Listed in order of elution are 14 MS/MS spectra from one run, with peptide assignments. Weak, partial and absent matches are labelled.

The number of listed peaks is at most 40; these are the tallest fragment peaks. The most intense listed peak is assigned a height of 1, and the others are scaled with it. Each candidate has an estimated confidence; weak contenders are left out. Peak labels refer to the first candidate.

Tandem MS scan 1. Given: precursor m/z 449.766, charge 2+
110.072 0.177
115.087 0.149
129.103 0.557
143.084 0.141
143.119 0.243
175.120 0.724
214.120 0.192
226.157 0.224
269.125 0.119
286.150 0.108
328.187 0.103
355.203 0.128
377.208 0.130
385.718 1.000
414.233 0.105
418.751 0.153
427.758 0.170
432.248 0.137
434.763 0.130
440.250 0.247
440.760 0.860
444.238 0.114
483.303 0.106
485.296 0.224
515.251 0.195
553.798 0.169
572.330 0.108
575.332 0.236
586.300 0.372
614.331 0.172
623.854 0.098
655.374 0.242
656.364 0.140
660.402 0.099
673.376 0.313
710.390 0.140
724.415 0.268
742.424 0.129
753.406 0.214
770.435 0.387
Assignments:
| m/z | ion |
|---|---|
| 175.120 | y1 |
| 485.296 | y4 |
| 572.330 | y5 |
| 673.376 | y6 |
| 770.435 | y7 |
| 385.718 | y7(2+) |
| 226.157 | b2 |
| 414.233 | b4 |
| 724.415 | b7 |
| 328.187 | y6-18(2+) |
| 753.406 | y7-17 |
| 377.208 | y7-17(2+) |
| 440.760 | prec-18(2+) |
Interpretation: KPTSPGRR
Estimated probability: 99%
Close rivals: -
PTMs: none | Calculated monoisotopic mass: 897.5144 Da | Protein's organism: Acididesulfobacillus acetoxydans | Termini: one end was not made by the enzyme

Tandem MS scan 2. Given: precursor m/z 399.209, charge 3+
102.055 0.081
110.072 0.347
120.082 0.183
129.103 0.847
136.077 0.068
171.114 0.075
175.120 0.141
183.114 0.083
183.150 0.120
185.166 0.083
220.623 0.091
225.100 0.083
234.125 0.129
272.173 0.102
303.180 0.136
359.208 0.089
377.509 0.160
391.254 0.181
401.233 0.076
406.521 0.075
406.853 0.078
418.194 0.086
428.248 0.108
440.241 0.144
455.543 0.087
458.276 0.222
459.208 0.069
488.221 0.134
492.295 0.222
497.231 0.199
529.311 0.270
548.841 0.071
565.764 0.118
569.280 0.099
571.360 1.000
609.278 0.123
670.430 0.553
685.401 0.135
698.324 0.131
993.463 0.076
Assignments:
| m/z | ion |
|---|---|
| 175.120 | y1 |
| 272.173 | y2 |
| 102.055 | Imm-E |
Interpretation: SKLPED[Dehydrated]ASNPR
Estimated probability: 5%
Close rivals: SKLPEDAS[Dehydrated]NPR 5%; S[Dehydrated]KLPEDASNPR 5%; SKLPE[Dehydrated]DASNPR 5%
These differ only in where the modification sits.

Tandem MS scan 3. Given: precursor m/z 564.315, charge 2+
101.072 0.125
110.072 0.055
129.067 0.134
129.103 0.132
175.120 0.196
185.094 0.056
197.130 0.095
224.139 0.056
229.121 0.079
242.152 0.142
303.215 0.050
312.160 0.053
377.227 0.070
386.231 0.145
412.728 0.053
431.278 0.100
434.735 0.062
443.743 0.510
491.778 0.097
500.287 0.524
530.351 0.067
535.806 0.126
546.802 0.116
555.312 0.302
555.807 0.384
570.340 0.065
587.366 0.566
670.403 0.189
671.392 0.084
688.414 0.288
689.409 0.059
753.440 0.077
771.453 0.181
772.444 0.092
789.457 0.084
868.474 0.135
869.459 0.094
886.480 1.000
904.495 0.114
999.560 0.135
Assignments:
| m/z | ion |
|---|---|
| 175.120 | y1 |
| 303.215 | y2 |
| 431.278 | y3 |
| 530.351 | y4 |
| 587.366 | y5 |
| 688.414 | y6 |
| 771.453 | y7 |
| 386.231 | y7(2+) |
| 886.480 | y8 |
| 443.743 | y8(2+) |
| 999.560 | y9 |
| 500.287 | y9(2+) |
| 535.806 | y10(2+) |
| 129.067 | b2 |
| 242.152 | b3 |
| 570.340 | y5-17 |
| 670.403 | y6-18 |
| 671.392 | y6-17 |
| 753.440 | y7-18 |
| 377.227 | y7-18(2+) |
| 868.474 | y8-18 |
| 869.459 | y8-17 |
| 434.735 | y8-18(2+) |
| 491.778 | y9-17(2+) |
| 224.139 | b3-18 |
| 101.072 | a2 |
| 555.312 | prec-18(2+) |
| 555.807 | prec-17(2+) |
| 185.094 | internal-T[Dehydrated]T |
| 229.121 | internal-LD |
| 312.160 | internal-LDT[Dehydrated] |
Interpretation: GALDT[Dehydrated]TGVQKR
Estimated probability: 75%
Close rivals: GALDTT[Dehydrated]GVQKR 10%
These differ only in where the modification sits.
Protein's organism: Acididesulfobacillus acetoxydans

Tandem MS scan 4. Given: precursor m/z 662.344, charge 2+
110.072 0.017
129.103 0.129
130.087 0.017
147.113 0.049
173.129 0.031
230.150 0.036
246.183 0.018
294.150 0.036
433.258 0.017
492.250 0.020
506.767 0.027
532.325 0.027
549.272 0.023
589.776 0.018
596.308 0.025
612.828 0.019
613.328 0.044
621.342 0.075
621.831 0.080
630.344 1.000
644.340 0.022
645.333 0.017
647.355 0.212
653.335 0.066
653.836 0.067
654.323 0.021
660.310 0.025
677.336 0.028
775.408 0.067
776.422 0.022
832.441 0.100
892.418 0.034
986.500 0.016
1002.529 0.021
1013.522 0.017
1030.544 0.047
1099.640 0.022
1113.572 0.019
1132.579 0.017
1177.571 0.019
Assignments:
| m/z | ion |
|---|---|
| 147.113 | y1 |
| 294.150 | y2 |
| 492.250 | y4 |
| 549.272 | y5 |
| 677.336 | y6 |
| 433.258 | b3 |
| 532.325 | b4 |
| 647.355 | b5 |
| 775.408 | b6 |
| 832.441 | b7 |
| 1030.544 | b9 |
| 1177.571 | b10 |
| 129.103 | y1-18 |
| 130.087 | y1-17 |
| 230.150 | y2-64 |
| 660.310 | y6-17 |
| 1013.522 | b9-17 |
| 506.767 | b9-18(2+) |
| 1113.572 | b10-64 |
| 630.344 | prec-64(2+) |
| 653.335 | prec-18(2+) |
| 653.836 | prec-17(2+) |
Interpretation: RIYVDQGPTM[Oxidation]K
Estimated probability: 99%
Close rivals: -
PTMs: oxidation on M10 | Calculated monoisotopic mass: 1322.6653 Da | Protein's organism: Acididesulfobacillus acetoxydans | Termini: one end was not made by the enzyme

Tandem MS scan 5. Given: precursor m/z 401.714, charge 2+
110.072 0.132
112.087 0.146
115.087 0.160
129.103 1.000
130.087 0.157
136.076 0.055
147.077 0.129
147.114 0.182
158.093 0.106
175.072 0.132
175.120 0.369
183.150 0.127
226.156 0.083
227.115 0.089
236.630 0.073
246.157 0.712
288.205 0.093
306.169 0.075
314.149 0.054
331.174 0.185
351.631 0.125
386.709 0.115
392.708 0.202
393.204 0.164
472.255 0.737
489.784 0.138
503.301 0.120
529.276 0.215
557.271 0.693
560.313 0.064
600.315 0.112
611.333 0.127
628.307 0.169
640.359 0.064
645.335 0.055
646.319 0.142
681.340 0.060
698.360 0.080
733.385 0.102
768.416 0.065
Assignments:
| m/z | ion |
|---|---|
| 175.120 | y1 |
| 246.157 | y2 |
| 472.255 | y4 |
| 236.630 | y4(2+) |
| 175.072 | b2 |
| 331.174 | b3 |
| 557.271 | b5 |
| 628.307 | b6 |
| 158.093 | y1-17 |
| 611.333 | y5-17 |
| 306.169 | y5-17(2+) |
| 698.360 | y6-17 |
| 314.149 | b3-17 |
| 147.077 | a2 |
| 529.276 | a5 |
| 600.315 | a6 |
| 392.708 | prec-18(2+) |
| 393.204 | prec-17(2+) |
| 112.087 | Imm-R-17 |
Interpretation: SSRPEAR
Estimated probability: 85%
Close rivals: -
PTMs: none | Calculated monoisotopic mass: 801.4093 Da | Protein's organism: Acididesulfobacillus acetoxydans | Termini: one end was not made by the enzyme

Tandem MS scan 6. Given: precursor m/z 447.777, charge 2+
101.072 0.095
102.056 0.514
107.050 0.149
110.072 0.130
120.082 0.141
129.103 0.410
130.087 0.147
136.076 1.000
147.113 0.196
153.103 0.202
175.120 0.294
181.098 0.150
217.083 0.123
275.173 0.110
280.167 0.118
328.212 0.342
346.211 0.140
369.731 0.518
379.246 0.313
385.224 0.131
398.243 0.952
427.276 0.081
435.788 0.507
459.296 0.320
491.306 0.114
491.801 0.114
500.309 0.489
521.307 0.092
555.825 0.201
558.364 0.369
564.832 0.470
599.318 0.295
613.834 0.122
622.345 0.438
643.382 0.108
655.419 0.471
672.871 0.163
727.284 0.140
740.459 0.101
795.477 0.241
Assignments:
| m/z | ion |
|---|---|
| 147.113 | y1 |
| 275.173 | y3 |
| 346.211 | y4 |
| 459.296 | y5 |
| 558.364 | y6 |
| 655.419 | y7 |
| 328.212 | y7(2+) |
| 369.731 | y8(2+) |
| 795.477 | y9 |
| 398.243 | y9(2+) |
| 130.087 | y1-17 |
| 129.103 | a2 |
| 280.167 | internal-T[Dehydrated]PV |
Interpretation: VGT[Dehydrated]PVLAGAK
Estimated probability: 90%
Close rivals: -
PTMs: dehydration on T3 | Calculated monoisotopic mass: 893.5335 Da | Protein's organism: Acididesulfobacillus acetoxydans

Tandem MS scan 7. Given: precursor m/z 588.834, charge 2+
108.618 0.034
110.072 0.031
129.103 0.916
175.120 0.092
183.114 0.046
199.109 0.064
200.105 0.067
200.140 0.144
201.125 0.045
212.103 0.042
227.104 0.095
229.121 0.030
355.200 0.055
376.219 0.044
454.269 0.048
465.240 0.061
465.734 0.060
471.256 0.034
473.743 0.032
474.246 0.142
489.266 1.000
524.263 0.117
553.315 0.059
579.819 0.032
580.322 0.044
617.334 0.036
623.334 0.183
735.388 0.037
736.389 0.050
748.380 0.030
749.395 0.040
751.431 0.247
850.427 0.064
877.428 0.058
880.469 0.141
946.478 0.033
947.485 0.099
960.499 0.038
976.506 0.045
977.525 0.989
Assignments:
| m/z | ion |
|---|---|
| 175.120 | y1 |
| 524.263 | y3 |
| 623.334 | y4 |
| 751.431 | y5 |
| 376.219 | y5(2+) |
| 880.469 | y6 |
| 977.525 | y7 |
| 489.266 | y7(2+) |
| 553.315 | y8(2+) |
| 200.140 | b2 |
| 960.499 | y7-17 |
| 183.114 | b2-17 |
| 580.322 | prec-17(2+) |
| 199.109 | internal-PE-28 |
| 227.104 | internal-PE |
| 355.200 | internal-KPE |
| 454.269 | internal-PEKV |
| 617.334 | internal-PEKVY |
Interpretation: AKPEKVYWR
Estimated probability: 99%
Close rivals: -
PTMs: none | Calculated monoisotopic mass: 1175.6451 Da | Protein's organism: Acididesulfobacillus acetoxydans | Termini: one end was not made by the enzyme

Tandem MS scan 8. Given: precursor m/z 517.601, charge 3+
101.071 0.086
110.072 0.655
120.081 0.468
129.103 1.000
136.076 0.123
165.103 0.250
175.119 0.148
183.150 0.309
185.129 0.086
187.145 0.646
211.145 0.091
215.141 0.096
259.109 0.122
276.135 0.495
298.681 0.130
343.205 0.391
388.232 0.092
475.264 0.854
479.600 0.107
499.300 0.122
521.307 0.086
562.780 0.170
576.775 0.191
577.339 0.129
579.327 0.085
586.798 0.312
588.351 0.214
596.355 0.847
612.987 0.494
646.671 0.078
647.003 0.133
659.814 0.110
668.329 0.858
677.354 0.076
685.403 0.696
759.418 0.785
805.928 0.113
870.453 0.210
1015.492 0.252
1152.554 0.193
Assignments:
| m/z | ion |
|---|---|
| 175.119 | y1 |
| 586.798 | y9(2+) |
| 668.329 | y10(2+) |
| 215.141 | b2 |
| 659.814 | y10-17(2+) |
| 187.145 | a2 |
| 110.072 | Imm-H |
| 120.081 | Imm-F |
| 136.076 | Imm-Y |
Interpretation: TLYGEEHELFRR picked at isotope +1
Estimated probability: 55%
Close rivals: -

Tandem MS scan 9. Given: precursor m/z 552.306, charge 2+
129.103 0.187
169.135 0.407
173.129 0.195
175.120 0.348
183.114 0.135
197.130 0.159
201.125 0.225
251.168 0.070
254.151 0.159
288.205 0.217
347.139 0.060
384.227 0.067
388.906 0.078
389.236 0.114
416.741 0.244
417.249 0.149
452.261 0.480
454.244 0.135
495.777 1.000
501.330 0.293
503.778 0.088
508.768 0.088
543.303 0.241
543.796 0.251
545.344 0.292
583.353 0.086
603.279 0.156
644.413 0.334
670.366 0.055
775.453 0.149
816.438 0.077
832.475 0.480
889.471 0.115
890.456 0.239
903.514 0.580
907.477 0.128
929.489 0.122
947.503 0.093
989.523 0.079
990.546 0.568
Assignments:
| m/z | ion |
|---|---|
| 175.120 | y1 |
| 501.330 | y4 |
| 907.477 | y8 |
| 454.244 | y8(2+) |
| 503.778 | y9(2+) |
| 197.130 | b2 |
| 254.151 | b3 |
| 603.279 | b6 |
| 929.489 | b9 |
| 670.366 | y6-17 |
| 889.471 | y8-18 |
| 890.456 | y8-17 |
| 989.523 | y9-17 |
| 169.135 | a2 |
| 543.303 | prec-18(2+) |
| 543.796 | prec-17(2+) |
Interpretation: PVGYADGLRR
Estimated probability: 99%
Close rivals: -
PTMs: none | Calculated monoisotopic mass: 1102.5883 Da | Protein's organism: Acididesulfobacillus acetoxydans | Termini: one end was not made by the enzyme

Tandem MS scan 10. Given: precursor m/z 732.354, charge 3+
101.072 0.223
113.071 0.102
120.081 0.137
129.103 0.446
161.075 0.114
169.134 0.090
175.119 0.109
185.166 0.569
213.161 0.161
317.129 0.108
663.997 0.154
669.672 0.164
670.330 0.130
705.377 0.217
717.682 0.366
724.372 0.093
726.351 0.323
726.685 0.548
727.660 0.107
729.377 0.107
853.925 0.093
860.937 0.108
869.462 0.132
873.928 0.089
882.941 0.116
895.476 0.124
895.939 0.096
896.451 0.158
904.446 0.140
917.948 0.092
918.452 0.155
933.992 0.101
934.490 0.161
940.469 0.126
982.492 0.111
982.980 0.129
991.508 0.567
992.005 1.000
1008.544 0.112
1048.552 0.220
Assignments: nothing assigned
Interpretation: no peptide assigned

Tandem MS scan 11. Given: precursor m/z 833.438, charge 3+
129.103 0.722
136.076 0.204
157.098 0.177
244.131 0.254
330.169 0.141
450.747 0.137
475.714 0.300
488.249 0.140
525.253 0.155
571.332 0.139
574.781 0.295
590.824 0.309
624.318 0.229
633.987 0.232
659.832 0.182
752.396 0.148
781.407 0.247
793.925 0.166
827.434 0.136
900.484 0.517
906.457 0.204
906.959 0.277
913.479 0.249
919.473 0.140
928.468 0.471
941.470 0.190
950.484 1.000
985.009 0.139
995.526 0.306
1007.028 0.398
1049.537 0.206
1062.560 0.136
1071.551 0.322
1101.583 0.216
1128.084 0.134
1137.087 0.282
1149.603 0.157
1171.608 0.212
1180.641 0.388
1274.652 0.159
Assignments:
| m/z | ion |
|---|---|
| 913.479 | y9 |
| 1180.641 | y12 |
| 590.824 | y12(2+) |
| 950.484 | y19(2+) |
| 1007.028 | y20(2+) |
| 1071.551 | y21(2+) |
| 1128.084 | y22(2+) |
| 752.396 | y22(3+) |
| 1171.608 | y23(2+) |
| 781.407 | y23(3+) |
| 157.098 | b2 |
| 244.131 | b3 |
| 941.470 | y19-18(2+) |
| 1062.560 | y21-18(2+) |
| 129.103 | a2 |
| 827.434 | prec-18(3+) |
| 330.169 | internal-SLE |
Interpretation: GVSLELPTDVVVAPGLGEGVTPTPR and a potassium ion in place of a proton (+37.956 Da), position not fixed by the fragments
Estimated probability: 40%
Close rivals: -

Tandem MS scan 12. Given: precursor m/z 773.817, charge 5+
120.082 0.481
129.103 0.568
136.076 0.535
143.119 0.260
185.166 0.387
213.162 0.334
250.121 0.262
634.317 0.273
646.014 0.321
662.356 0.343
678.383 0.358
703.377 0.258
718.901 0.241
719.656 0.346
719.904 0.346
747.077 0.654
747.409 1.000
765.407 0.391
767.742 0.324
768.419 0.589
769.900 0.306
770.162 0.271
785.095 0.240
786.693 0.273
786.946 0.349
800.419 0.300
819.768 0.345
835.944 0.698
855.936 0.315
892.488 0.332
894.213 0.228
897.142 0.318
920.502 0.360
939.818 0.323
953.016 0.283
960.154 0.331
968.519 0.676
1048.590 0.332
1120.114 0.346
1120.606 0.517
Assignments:
| m/z | ion |
|---|---|
| 678.383 | y12(2+) |
| 1120.114 | y21(2+) |
| 747.077 | y21(3+) |
| 120.082 | Imm-F |
| 136.076 | Imm-Y |
| 747.409 | y21(3+) M+1 |
| 1120.606 | y21(2+) M+1 |
Interpretation: YVADPDALGSPDLVVIPGSKNTLADLRFLHDSGLAAR picked at isotope +1
Estimated probability: 30%
Close rivals: -

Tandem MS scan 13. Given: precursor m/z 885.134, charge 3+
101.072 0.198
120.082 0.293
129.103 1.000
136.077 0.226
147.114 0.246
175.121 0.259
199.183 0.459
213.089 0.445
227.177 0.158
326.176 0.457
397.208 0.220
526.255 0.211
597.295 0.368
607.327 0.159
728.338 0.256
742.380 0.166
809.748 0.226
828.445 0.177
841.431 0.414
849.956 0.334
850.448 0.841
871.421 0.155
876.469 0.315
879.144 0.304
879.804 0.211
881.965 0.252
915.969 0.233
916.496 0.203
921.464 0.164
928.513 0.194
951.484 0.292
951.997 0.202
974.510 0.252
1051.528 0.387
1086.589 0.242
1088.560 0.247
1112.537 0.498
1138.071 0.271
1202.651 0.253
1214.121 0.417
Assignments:
| m/z | ion |
|---|---|
| 175.121 | y1 |
| 1086.589 | y9 |
| 850.448 | y15(2+) |
| 915.969 | y16(2+) |
| 951.484 | y17(2+) |
| 1051.528 | y19(2+) |
| 1214.121 | y22(2+) |
| 809.748 | y22(3+) |
| 227.177 | b2 |
| 742.380 | y13-18(2+) |
| 841.431 | y15-18(2+) |
| 199.183 | a2 |
| 879.144 | prec-18(3+) |
| 326.176 | internal-IPD |
| 526.255 | internal-PDLAE |
| 597.295 | internal-PDLAEA |
| 120.082 | Imm-F |
| 136.077 | Imm-Y |
Interpretation: IIPDLAEAMPTVSNN[Deamidated]GTTYTFKLR
Estimated probability: 80%
Close rivals: IIPDLAEAMPTVSN[Deamidated]NGTTYTFKLR 10%
These differ only in where the modification sits.
Protein's organism: Acididesulfobacillus acetoxydans

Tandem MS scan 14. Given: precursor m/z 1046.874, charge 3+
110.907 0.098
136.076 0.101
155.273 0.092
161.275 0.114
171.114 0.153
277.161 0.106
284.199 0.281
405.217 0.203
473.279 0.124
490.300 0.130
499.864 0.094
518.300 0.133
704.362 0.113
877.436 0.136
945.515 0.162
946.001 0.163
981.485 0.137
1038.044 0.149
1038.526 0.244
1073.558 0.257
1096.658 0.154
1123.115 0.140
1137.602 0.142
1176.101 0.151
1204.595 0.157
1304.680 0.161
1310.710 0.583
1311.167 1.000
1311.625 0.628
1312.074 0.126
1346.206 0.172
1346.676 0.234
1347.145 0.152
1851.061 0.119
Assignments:
| m/z | ion |
|---|---|
| 946.001 | y17(2+) |
| 1038.526 | y19(2+) |
| 1311.167 | y24(2+) |
| 1346.676 | y25(2+) |
| 171.114 | b2 |
| 284.199 | b3 |
| 518.300 | b5 |
| 877.436 | y7-17 |
| 136.076 | Imm-Y |
Interpretation: GILYAPDYVANAGGLIQ[Deamidated]VADELQGYNKER
Estimated probability: 15%
Close rivals: GILYAPDYVANAGGLIQVADELQGYN[Deamidated]KER 15%; GILYAPDYVANAGGLIQVADELQ[Deamidated]GYNKER 10%; GILYAPDYVANAGGLIQVADELQGYNKER picked at isotope +1 5%

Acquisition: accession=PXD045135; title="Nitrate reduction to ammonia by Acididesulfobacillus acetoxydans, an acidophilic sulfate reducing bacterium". The sample was obtained from Acididesulfobacillus acetoxydans. Acididesulfobacillus acetoxydans, an acidophilic sulfate reducer, was grown with nitrate or sulfate as electron acceptor to find enzymes of dissimilatory nitrate reduction to ammonium. Comparative proteomics of four biological replicates per condition was performed. Sample details: strain: DSM 29876; material: cells; medium: anoxic basal medium with glycerol and yeast extract; time: mid-exponential phase; treatment: sulfate as electron acceptor (20 mM sulfate). Digestion enzyme: trypsin. The mass spectrometer used was Orbitrap Exploris 480, with HCD as the fragmentation method.